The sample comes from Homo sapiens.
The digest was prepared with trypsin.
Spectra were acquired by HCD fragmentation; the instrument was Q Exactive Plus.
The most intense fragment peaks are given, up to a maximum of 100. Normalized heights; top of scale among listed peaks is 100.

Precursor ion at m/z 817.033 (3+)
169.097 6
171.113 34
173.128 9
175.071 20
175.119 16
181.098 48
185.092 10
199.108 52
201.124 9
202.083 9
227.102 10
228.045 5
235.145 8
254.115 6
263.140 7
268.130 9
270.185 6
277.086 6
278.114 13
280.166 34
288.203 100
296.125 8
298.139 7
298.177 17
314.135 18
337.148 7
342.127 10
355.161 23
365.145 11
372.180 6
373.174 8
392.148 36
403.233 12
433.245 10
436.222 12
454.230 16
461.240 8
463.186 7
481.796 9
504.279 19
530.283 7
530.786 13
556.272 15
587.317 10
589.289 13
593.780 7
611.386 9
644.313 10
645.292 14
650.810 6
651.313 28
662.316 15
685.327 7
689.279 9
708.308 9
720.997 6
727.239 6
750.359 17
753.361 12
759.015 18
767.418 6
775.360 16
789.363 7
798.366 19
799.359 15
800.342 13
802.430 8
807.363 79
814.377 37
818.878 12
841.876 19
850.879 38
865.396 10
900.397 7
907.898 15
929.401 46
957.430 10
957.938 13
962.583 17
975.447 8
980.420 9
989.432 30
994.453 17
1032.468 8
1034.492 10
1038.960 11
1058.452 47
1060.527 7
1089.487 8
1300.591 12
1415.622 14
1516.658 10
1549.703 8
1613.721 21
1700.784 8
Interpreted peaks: 175.119 y1 | 288.203 y2 | 403.233 y3 | 504.279 y4 | 651.313 y5 | 814.377 y6 | 929.401 y7 | 1058.452 y8 | 1300.591 y9 | 1415.622 y10 | 708.308 y10 2+ | 1516.658 y11 | 1613.721 y12 | 807.363 y12 2+ | 850.879 y13 2+ | 907.898 y14 2+ | 989.432 y15 2+ | 1038.960 y16 2+ | 1089.487 y17 2+ | 759.015 y18 3+ | 175.071 b2 | 373.174 b4 | 1034.492 b10 | 587.317 y5-CH4SO | 994.453 y8-CH4SO | 775.360 y12-CH4SO 2+ | 798.366 y12-H2O 2+ | 818.878 y13-CH4SO 2+ | 841.876 y13-H2O 2+ | 957.430 y15-CH4SO 2+ | 980.420 y15-H2O 2+ | 254.115 b3-H2O | 355.161 b4-H2O | 454.230 b5-H2O | 171.113 internal PT-CO | 173.128 internal TV-CO | 181.098 internal PT-H2O | 185.092 internal SP | 199.108 internal PT | 201.124 internal TV | 202.083 internal NS | 235.145 internal VY-CO | 263.140 internal VY | 278.114 internal YN | 280.166 internal PTV-H2O | 296.125 internal PTD-H2O | 298.177 internal PTV | 314.135 internal PTD | 365.145 internal YNS | 461.240 internal PTVY | 556.272 internal PTDK(gg) | 662.316 internal PTVYNS | 800.342 internal PTDK(gg)ED | 957.938 y15-CH4SO 2+ 13C
Top hit: SSPTVYNSPTDK(gg)EDYM(ox)TDLR [99%]
Theoretical neutral mass: 2448.0751 Da; Bond coverage: 18 of 19; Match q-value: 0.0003